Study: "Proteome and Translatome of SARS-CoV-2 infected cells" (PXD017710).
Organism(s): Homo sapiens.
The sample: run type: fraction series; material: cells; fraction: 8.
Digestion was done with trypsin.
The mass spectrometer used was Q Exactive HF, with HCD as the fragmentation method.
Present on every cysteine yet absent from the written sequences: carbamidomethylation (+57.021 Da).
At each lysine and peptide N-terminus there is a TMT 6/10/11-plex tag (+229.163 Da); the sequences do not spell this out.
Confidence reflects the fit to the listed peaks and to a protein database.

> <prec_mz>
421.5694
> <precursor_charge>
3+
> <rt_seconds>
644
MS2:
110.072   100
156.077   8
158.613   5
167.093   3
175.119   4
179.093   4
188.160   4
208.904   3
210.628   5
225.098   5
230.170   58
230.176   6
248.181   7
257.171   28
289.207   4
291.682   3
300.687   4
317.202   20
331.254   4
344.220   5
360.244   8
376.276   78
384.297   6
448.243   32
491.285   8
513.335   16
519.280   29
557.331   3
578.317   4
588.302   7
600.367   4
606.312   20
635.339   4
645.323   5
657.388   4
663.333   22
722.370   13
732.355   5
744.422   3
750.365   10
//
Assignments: Imm-H 110.072, int SH 225.098, intact tag 230.170, y2^2+ 257.171, a1 289.207, y3-H2O^2+ 291.682, y3^2+ 300.687, b1 317.202, y1 376.276, b2 448.243, a3 491.285, y2 513.335, b3 519.280, a4 578.317, b4-H2O 588.302, y3 600.367, b4 606.312, a5 635.339, b5-H2O 645.323, y4 657.388, b5 663.333, a6 722.370, b6-H2O 732.355, y5 744.422, b6 750.365
Leading candidate: SMASGSHK
Assignment confidence: 0.99
Mods: only the fixed ones
Formula: C47[13C]8H93N13[15N]2O16S
Matched intensity: 87%
Taxon: Homo sapiens
Precursor neutral mass: 1261.686 Da